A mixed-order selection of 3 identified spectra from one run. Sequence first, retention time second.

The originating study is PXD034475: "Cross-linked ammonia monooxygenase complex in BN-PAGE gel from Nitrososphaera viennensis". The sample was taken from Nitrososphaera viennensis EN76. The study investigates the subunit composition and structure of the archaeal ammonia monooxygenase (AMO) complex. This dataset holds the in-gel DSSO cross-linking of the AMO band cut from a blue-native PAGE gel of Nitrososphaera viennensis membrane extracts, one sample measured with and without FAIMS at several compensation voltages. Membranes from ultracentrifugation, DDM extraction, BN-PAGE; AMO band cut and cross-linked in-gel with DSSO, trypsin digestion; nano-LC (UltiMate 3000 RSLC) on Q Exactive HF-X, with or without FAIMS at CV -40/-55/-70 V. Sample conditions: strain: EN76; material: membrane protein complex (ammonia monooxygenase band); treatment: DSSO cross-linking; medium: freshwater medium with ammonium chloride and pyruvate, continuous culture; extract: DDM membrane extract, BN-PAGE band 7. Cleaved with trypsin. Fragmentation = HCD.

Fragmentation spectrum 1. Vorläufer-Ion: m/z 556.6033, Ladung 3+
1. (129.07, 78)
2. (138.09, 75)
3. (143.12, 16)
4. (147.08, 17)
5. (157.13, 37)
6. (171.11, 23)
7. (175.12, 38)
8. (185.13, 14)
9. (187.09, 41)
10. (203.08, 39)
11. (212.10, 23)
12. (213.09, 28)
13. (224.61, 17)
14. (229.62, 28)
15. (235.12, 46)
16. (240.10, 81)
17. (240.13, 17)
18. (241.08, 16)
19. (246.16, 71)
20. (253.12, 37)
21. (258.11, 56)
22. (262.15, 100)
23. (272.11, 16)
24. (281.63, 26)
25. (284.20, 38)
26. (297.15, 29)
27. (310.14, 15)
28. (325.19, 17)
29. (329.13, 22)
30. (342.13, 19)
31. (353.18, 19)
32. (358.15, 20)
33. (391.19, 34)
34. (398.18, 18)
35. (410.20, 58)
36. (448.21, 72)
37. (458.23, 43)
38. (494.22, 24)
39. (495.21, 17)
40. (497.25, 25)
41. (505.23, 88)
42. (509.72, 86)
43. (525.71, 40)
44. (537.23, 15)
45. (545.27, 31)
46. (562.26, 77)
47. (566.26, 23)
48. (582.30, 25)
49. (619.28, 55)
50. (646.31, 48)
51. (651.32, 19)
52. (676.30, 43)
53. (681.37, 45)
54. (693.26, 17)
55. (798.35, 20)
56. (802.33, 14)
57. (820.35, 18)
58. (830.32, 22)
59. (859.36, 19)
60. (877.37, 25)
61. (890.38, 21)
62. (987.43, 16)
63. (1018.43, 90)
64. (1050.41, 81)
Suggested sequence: ALPHYVPN[+0.9840]ETSPDAR, very likely, 95%
Annotation:
246.16 y2
646.31 y6
681.37 b6
458.23 y4
175.12 y1
157.13 a2
545.27 y5
229.62 y4^2+
582.30 b5
494.22 y9^2+
890.38 y8
987.43 y9
185.13 b2
Elution time: 43.3 minutes

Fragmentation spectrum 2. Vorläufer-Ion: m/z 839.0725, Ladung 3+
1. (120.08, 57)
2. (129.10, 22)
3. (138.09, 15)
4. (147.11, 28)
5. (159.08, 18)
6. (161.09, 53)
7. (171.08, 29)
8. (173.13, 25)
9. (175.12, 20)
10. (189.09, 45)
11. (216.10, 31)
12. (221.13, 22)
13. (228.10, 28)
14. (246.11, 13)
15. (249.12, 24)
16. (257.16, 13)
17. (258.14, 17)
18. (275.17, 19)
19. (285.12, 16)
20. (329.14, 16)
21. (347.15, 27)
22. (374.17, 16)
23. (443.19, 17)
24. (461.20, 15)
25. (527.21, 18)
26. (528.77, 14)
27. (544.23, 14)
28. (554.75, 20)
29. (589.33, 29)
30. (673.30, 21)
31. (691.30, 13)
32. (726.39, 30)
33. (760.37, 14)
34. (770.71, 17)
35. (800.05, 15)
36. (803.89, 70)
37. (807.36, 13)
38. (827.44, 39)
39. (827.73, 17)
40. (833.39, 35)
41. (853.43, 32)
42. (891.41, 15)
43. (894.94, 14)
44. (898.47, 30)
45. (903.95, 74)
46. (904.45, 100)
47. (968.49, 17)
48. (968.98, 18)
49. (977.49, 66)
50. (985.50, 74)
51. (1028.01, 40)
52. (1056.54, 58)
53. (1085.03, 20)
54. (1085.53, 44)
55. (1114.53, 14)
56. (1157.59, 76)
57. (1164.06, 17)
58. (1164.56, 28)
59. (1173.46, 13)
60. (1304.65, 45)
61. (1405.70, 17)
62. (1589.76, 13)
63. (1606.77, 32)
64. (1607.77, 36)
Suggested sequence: TSGTNTFTVSNTFTASATHTNVQK, near certain, 99%
Annotation:
904.45 y17^2+ 13C
1157.59 y11
903.95 y17^2+
985.50 y9
803.89 y15^2+
977.49 y18^2+
1056.54 y10
120.08 immonium F
161.09 a2
189.09 b2
1304.65 y12
1085.53 y20^2+ 13C
1028.01 y19^2+
827.44 y7
1607.77 y15 13C
833.39 precursor-17^3+
1606.77 y15
853.43 y16^2+
216.10 int TN
726.39 y6
898.47 y8
589.33 y5
171.08 b2-18
228.10 b3-18
147.11 y1
1164.56 y22^2+ 13C
347.15 b4
249.12 int TF
221.13 int TF-28
129.10 y1-18
1085.03 y20^2+
275.17 y2
159.08 int GT
258.14 y2-17
443.19 b5-18
1405.70 y13
1164.06 y22^2+
329.14 b4-18
374.17 int GTNT
461.20 b5
891.41 b9-18
138.09 y2^2+
528.77 y10^2+
894.94 y17-18^2+
760.37 y14^2+
544.23 b6-18
1589.76 y15-17
246.11 b3
691.30 b7-18
257.16 y2-18
Elution time: 52.2 minutes

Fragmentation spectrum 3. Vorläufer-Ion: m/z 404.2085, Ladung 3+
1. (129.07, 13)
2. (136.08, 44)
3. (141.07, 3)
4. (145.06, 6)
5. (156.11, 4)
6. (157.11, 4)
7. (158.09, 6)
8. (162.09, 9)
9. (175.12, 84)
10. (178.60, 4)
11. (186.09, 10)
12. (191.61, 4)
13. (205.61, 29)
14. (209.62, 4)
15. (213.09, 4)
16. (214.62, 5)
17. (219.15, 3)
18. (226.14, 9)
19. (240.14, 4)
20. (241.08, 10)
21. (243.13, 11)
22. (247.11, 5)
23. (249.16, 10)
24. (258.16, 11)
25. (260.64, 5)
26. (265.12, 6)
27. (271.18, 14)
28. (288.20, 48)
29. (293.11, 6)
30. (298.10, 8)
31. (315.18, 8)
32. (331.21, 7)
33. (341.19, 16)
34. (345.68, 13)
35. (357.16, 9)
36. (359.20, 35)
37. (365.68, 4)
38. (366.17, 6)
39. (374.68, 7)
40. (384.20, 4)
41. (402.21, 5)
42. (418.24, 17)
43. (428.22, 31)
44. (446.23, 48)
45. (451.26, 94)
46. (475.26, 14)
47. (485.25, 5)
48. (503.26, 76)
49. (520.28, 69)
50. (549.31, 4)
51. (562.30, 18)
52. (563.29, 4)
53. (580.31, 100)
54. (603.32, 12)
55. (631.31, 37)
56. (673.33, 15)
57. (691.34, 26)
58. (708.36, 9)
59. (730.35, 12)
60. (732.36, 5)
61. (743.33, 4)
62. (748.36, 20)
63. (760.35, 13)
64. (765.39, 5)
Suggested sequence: RTTSGQEYIR, near certain, 99%
Annotation:
580.31 y4
451.26 y3
175.12 y1
503.26 b5
446.23 b4
288.20 y2
136.08 immonium Y
631.31 b6
359.20 b3
428.22 b4-18
691.34 y5-17
748.36 y6-17
562.30 y4-18
418.24 a4
341.19 b3-18
475.26 a5
271.18 y2-17
760.35 b7
345.68 y5-18^2+
603.32 a6
258.16 b2
243.13 b5-18^2+
186.09 int GQ
226.14 y3^2+
708.36 y5
374.68 y6-17^2+
331.21 a3
158.09 y1-17
293.11 int EY
265.12 int EY-28
145.06 int SG
765.39 y6
485.25 b5-18
732.36 a7
214.62 b4-18^2+
743.33 b7-17
240.14 b2-18
157.11 y1-18
Elution time: 18.1 minutes